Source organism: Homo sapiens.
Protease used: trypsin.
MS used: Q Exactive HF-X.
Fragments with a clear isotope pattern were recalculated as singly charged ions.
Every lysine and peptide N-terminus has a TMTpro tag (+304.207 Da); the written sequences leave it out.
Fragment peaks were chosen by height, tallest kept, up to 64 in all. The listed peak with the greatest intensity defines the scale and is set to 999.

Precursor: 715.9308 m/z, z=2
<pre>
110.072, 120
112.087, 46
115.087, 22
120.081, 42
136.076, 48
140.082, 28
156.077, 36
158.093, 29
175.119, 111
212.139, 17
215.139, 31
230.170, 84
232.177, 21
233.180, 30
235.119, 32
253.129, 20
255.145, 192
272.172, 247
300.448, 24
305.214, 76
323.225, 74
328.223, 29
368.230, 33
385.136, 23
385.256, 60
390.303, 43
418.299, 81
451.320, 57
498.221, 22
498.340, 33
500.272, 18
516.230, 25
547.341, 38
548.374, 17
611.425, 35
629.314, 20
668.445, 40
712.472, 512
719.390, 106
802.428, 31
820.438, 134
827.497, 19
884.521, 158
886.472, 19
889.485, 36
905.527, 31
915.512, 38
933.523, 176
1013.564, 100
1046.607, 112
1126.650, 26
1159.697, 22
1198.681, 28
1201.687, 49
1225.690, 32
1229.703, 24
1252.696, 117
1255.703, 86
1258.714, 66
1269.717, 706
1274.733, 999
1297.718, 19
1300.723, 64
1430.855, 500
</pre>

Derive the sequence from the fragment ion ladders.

The neutral mass of the precursor (m/z 715.9308, 2+) is 1429.847 Da.

y ladder, starting at 19.018 for water plus a proton, read from the C-terminus:
y1 175.119: +156.101 = R
y2 272.172: +97.053 = P
y3 385.256: +113.084 = L/I
y4 498.340: +113.084 = L/I
y5 611.425: +113.085 = L/I
y6 712.472: +101.047 = T
y7 827.497: +115.025 = D
y8 884.521: +57.024 = G
y9 1013.564: +129.043 = E
Last y ion to whole peptide (MH+): 417.29 = L/I with the terminal +304.21

Reading from the N-terminal end, the b series starts at a proton (1.007):
b1 418.299: +417.292 = L/I with the terminal +304.21
b2 547.341: +129.042 = E
b4 719.390: +172.049 = maybe D + G; order not shown
b5 820.438: +101.048 = T
b6 933.523: +113.085 = L/I
b7 1046.607: +113.084 = L/I
b8 1159.697: +113.090 = L/I
Last b ion to MH+ minus water: 253.15 = maybe P + R; order not shown

Spectrum assigned to LEGDTLIIPR (calc. 1429.847 Da). Note that the steps do not separate L from I.

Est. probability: 99%
Assignments: imm R-17 (112.087), y1-17 (158.093), y1 (175.119), y2-17 (255.145), y2 (272.172), intact tag (305.214), internal TLI (328.223), y3-17 (368.230), y3 (385.256), a1 (390.303), b1 (418.299), y4 (498.340), b2 (547.341), y5 (611.425), y6 (712.472), b4 (719.390), b5-18 (802.428), b5 (820.438), y7 (827.497), y8 (884.521), a6 (905.527), b6-18 (915.512), b6 (933.523), y9 (1013.564), b7 (1046.607), b8 (1159.697), precursor (1430.855)